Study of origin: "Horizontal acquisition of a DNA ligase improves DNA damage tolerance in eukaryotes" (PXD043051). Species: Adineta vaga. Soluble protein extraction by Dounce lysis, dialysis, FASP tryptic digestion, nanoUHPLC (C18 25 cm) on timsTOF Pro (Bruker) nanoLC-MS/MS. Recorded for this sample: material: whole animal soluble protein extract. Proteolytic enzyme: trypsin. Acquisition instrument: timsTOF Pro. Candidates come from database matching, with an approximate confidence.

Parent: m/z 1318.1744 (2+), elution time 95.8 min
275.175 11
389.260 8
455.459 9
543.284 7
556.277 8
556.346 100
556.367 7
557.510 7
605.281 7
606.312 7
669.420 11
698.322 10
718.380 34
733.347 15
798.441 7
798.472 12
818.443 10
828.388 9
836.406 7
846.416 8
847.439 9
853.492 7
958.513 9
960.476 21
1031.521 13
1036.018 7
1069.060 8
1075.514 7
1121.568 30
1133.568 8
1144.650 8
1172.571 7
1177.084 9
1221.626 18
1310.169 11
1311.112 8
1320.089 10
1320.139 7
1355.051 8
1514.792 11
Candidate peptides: no reliable match